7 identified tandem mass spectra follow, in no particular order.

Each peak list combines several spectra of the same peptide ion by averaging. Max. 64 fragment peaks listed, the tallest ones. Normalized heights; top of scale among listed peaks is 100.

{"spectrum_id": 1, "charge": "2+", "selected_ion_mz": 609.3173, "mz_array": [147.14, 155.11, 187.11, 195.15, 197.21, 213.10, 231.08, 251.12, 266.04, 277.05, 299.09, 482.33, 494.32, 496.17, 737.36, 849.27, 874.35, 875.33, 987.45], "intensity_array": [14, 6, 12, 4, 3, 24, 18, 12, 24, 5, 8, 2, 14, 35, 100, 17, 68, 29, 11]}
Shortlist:
1. ETIHQLYGTR (prob. 90%)
Modifications: none
Chemical formula: C53H84N16O17
Fragment annotation:
y(6) 737.36
y(7) 874.35
y(4) 496.17
y(7)+i 875.33
b(2)-H2O 213.10
b(2) 231.08
y(8)^2 494.32
y(8) 987.45

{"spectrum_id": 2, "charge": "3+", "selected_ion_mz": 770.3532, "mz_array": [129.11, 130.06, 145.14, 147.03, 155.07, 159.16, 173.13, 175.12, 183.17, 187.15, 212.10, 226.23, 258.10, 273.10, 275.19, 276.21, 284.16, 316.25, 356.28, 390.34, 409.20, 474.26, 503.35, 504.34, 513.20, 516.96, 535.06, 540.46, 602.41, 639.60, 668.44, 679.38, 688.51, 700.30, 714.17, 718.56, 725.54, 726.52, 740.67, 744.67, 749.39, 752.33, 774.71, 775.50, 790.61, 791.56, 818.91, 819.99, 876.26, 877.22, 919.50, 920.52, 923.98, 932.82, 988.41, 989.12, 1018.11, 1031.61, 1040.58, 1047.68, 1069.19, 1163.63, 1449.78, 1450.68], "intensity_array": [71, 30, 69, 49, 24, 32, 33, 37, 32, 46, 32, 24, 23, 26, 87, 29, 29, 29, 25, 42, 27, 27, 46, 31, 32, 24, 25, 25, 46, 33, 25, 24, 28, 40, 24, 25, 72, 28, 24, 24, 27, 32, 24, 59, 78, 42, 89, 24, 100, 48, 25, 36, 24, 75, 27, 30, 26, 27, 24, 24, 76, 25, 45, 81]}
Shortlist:
1. ATGSQLDSVGDDDQ[Deamidated]EGMVLDKK (prob. 98%)
Modifications: deamidation on Q14
Chemical formula: C93H153N25O41S
Fragment annotation:
y(16)^2 876.26
y(15)^2 818.91
y(2) 275.19
y(13) 1450.68
y(7) 790.61
y(20)^2 1069.19
y(17)^2 932.82
y(1)-H2O 129.11
a(2) 145.14
y(14)^2 775.50
y(1) 147.03
y(5) 602.41
y(4) 503.35
y(3) 390.34
y(7)+i 791.56
y(11)^2 639.60
b(2) 173.13
b(3)-H2O 212.10
b(20)^2 1018.11
y(8) 919.50
y(10) 1163.63
y(19)^2 1040.58
b(2)-H2O 155.07
y(17)-H2O^2 923.98

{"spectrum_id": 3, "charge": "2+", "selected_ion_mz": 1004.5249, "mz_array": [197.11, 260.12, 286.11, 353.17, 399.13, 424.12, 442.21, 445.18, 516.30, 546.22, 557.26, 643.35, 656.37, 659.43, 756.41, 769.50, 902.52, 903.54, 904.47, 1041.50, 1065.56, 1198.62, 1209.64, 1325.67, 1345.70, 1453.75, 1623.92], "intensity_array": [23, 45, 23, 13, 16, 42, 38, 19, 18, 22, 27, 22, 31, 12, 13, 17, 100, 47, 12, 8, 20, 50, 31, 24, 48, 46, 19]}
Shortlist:
1. EIAAGLEDSGYPFLWVLK (prob. 90%)
Modifications: none
Chemical formula: C96H142N20O27
Fragment annotation:
y(7) 902.52
y(7)+i 903.54
y(12) 1453.75
y(2) 260.12
b(5)-H2O 424.12
b(5) 442.21
a(7) 656.37
y(10) 1209.64
a(3) 286.11
y(8) 1065.56
y(14) 1623.92

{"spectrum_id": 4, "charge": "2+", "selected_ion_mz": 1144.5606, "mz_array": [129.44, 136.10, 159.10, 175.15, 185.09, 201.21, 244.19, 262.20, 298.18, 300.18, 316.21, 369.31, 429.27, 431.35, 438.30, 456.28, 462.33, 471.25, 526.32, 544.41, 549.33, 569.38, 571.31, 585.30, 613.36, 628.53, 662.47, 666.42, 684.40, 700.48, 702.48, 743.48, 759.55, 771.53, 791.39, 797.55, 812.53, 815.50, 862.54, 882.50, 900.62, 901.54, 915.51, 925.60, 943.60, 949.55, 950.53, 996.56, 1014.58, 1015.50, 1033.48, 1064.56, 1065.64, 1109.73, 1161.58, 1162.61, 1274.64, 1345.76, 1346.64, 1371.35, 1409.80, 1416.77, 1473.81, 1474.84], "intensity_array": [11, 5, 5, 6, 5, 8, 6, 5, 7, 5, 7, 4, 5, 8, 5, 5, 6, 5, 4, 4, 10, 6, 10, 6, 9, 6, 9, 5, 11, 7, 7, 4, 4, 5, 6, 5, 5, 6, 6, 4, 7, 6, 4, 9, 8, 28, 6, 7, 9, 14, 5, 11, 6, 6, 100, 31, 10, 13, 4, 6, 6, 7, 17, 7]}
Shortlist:
1. DSLDLSALGAAIPN[Deamidated]SAELSAEDK (prob. 99%)
Modifications: deamidation on N14
Chemical formula: C96H158N24O40
Fragment annotation:
y(11) 1161.58
y(11)+i 1162.61
y(9) 949.55
y(15) 1473.81
y(13) 1345.76
y(10) 1064.56
b(7)-H2O 684.40
y(12) 1274.64
y(5) 549.33
b(6)-H2O 613.36
b(11) 1014.58
y(6) 662.47
b(10)-H2O 925.60
b(10) 943.60
b(4) 431.35
b(3) 316.21
b(11)-H2O 996.56
b(7) 702.48
y(15)+i 1474.84
y(14) 1416.77
b(3)-H2O 298.18
a(2) 175.15
b(12)-H2O 1109.73
y(10)+i 1065.64
y(9)+i 950.53
b(8) 815.50
y(4) 462.33
y(7) 791.39
y(2)-H2O 244.19
y(8) 862.54
b(15)-NH3 1409.80
b(2)-H2O 185.09
b(8)-H2O 797.55
y(2) 262.20
b(5)-H2O 526.32
a(10) 915.51
y(13)+i 1346.64
b(5) 544.41

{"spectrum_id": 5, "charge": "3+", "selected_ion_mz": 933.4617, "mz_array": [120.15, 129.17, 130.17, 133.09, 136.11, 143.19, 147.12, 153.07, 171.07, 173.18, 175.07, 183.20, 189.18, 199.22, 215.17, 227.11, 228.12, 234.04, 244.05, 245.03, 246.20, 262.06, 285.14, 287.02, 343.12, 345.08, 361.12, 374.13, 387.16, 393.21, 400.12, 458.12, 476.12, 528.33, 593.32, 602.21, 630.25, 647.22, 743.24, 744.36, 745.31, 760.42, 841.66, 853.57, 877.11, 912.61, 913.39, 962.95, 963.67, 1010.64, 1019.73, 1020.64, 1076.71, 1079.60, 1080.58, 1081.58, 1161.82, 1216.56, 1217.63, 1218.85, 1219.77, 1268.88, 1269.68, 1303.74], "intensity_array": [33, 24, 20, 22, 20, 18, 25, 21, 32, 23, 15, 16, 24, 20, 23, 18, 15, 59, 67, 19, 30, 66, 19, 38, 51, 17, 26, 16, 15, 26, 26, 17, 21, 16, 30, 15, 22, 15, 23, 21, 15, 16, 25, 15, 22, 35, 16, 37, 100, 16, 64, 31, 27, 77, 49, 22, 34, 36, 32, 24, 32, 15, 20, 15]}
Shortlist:
1. C[Carbamidomethyl]TVDGNLITAATYN[Deamidated]SHPEFISLFVK (prob. 90%)
2. C[Carbamidomethyl]TVDGN[Deamidated]LITAATYNSHPEFISLFVK (prob. 10%)
Same sequence; the site is what is uncertain.
Modifications: carbamidomethylation on C1 and deamidation on N14
Chemical formula: C126H192N30O40S
Fragment annotation (top candidate):
y(17)^2 963.67
y(9) 1079.60
b(2)-H2O 244.05
b(2) 262.06
y(18)^2 1019.73
a(2) 234.04
b(3)-H2O 343.12
y(9)+i 1080.58
y(10) 1216.56
y(21)^2 1161.82
immonium F 120.15
y(22)^2 1219.77
y(10)+i 1217.63
y(2) 246.20
y(5) 593.32
y(19)^2 1076.71
b(3) 361.12
y(3) 393.21
y(1) 147.12
y(1)-H2O 129.17
b(7)-NH3 743.24
b(6)-NH3 630.25
a(1) 133.09
b(4) 476.12
immonium Y 136.11
b(4)-H2O 458.12
b(7) 760.42
b(6) 647.22
y(7) 853.57
y(11) 1303.74

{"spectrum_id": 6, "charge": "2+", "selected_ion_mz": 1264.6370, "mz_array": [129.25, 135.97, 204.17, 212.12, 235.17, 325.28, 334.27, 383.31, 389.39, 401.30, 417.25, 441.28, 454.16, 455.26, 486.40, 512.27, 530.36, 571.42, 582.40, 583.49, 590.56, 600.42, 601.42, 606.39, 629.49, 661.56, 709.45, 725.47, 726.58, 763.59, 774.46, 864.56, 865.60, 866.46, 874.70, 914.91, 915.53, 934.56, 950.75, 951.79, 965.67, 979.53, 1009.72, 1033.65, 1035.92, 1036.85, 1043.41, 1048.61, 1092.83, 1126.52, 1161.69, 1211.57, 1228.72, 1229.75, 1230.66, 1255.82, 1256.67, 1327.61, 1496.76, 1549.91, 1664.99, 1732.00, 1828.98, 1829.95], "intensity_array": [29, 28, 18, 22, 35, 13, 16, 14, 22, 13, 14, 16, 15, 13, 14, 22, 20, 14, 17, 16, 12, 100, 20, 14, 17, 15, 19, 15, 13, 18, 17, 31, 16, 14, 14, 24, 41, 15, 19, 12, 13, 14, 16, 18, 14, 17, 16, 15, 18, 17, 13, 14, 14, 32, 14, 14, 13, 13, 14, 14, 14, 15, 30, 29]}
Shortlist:
1. ELTDAVAPHVQQLFDTYPNLEK (prob. 99%)
Modifications: none
Chemical formula: C114H174N28O37
Fragment annotation:
y(5) 600.42
y(7) 864.56
y(15) 1828.98
y(1)-H2O 129.25
y(15)+i 1829.95
y(3) 389.39
b(5)-H2O 512.27
b(5) 530.36
y(16)^2 950.75
y(6) 763.59
b(10) 1033.65
y(9) 1126.52
b(6) 629.49
y(5)-H2O 582.40
b(4)-H2O 441.28
y(7)+i 865.60
b(9) 934.56
y(14) 1732.00
y(4)-NH3 486.40
y(8) 979.53
b(15) 1664.99
precursor-H2O^2 1255.82
y(18)^2 1035.92
b(14) 1549.91
b(11) 1161.69

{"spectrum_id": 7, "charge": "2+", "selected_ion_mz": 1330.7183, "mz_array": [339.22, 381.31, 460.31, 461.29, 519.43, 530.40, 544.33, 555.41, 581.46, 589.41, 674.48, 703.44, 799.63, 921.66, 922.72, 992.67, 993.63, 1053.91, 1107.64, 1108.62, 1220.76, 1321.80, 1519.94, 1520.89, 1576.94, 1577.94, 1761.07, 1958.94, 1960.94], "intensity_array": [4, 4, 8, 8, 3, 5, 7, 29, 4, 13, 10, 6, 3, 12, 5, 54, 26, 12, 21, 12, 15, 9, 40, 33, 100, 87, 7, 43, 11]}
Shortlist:
1. ALIQEFPTALGPTTLDAYLQQLTR (prob. 90%)
Modifications: none
Chemical formula: C121H194N30O37
Fragment annotation:
y(14) 1576.94
y(14)+i 1577.94
y(8) 992.67
y(18) 1958.94
y(13) 1519.94
y(13)+i 1520.89
b(5) 555.41
y(8)+i 993.63
y(9) 1107.64
y(10) 1220.76
y(9)+i 1108.62
y(7) 921.66
y(19)^2 1053.91
a(6) 674.48
y(16) 1761.07
y(7)+i 922.72
b(7) 799.63

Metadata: The sample under study is from Zea mays. Fragment ions were generated by HCD. Fragments were measured at unit resolution, so match them within 0.5 m/z.